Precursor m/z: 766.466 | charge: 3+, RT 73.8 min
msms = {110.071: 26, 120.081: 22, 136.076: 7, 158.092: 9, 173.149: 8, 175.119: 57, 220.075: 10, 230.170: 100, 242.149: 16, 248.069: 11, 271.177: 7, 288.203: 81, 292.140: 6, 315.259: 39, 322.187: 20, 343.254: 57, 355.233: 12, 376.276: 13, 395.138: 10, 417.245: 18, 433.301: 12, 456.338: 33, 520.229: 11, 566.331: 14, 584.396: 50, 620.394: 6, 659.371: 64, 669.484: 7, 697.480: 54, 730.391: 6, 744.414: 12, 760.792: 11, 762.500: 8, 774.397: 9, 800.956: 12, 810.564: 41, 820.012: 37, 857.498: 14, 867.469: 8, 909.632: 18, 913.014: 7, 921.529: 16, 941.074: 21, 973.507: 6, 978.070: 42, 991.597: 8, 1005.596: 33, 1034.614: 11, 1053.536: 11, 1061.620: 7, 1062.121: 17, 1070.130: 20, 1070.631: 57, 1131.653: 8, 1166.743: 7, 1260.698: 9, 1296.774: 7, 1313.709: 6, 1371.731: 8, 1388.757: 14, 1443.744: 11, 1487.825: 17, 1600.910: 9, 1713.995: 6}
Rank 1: [TMT6plex]-IIQLLVQEK[TMT6plex]DLEEIR
Posterior probability: 99%
Calculated mass: 2296.3772 Da
Share of listed intensity explained: 75%
Cleavages seen: 13 of 14
Protein: 3 beta-hydroxysteroid dehydrogenase/Delta 5-->4-isomerase type 3 (Hsd3b3, P26150)
Location: 19-33
Protein's organism: Mus musculus
Precursor neutral mass: 2296.376 Da
Labelled peaks:
158.092  y1-NH3
175.119  y1
230.170  tag ion
242.149  IQ internal
271.177  y2-NH3
288.203  y2
315.259  a1
343.254  b1
355.233  IQL internal
417.245  y3
456.338  b2
566.331  y7++
584.396  b3
659.371  y5
669.484  a4
697.480  b4
730.391  QEK[TMT6plex]D internal
744.414  y10++
760.792  parent-NH3+++
762.500  b9++
774.397  y6
800.956  y11++
810.564  b5
820.012  b10++
857.498  y12++
909.632  b6
913.014  y13-NH3++
921.529  y13++
941.074  b12++
978.070  y14++
1005.596  b13++
1131.653  y7
1166.743  b8
1260.698  y8
1371.731  y9-NH3
1388.757  y9
1487.825  y10
1600.910  y11
1713.995  y12

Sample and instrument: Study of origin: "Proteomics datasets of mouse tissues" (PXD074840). This one is from Mus musculus. Sample details: strain: C57BL/6N; sex: male and female mixed in TMT set. Proteolysis was carried out with trypsin. MS instrument: Orbitrap Exploris 240 | fragmentation: HCD.